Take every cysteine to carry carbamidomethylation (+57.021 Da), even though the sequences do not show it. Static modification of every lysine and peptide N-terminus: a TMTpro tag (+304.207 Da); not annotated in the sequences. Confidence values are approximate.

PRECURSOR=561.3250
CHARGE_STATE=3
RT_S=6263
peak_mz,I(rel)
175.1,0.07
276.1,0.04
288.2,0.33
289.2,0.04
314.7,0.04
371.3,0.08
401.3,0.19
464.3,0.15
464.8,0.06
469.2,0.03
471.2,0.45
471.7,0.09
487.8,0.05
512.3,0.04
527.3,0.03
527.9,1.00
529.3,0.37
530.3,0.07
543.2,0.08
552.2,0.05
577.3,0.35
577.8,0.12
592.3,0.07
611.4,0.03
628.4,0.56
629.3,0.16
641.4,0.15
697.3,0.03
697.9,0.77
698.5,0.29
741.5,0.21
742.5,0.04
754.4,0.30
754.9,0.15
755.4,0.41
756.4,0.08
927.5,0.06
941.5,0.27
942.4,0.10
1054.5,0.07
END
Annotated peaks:
y_1: 175.1
y_2: 288.2
y_3: 401.3
y_4: 529.3
y_5: 628.4
y_5^2+: 314.7
y_6: 741.5
y_6^2+: 371.3
y_7: 927.5
y_7^2+: 464.3
b_3: 592.3
b_4: 755.4
b_5: 941.5
b_5^2+: 471.2
b_6: 1054.5
b_6^2+: 527.9
b_7^2+: 577.3
b_8^2+: 641.4
b_9^2+: 697.9
b_10^2+: 754.4
y_4-NH3: 512.3
y_5-NH3: 611.4
y_4 iso1: 530.3
y_5 iso1: 629.3
y_6 iso1: 742.5
b_4 iso1: 756.4
b_5 iso1: 942.4
Ranking:
#1 EGTYWLVQLLR (99%)
Mods: only the fixed ones | Monoisotopic mass: 1680.9524 Da | Backbone bonds with an ion: 8 of 10 | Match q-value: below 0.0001 | Order not shown by the fragments: E1-T3

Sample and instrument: The specimen is from Streptomyces formicae. Biomass from SFM agar (5 days, cellophane) lysed in SDS, chloroform/methanol precipitation, trypsin digestion in SDC, TMT16plex labelling, pooled, high-pH reversed-phase fractionation, LC-MS/MS on Orbitrap Eclipse. Recorded for this sample: material: whole-cell biomass; medium: SFM agar; time: 5 days growth. Digestion of the proteins employed trypsin. Note that the data were acquired on Orbitrap Eclipse with CID fragmentation. Fragment masses are of low resolution, good to about 0.5 m/z.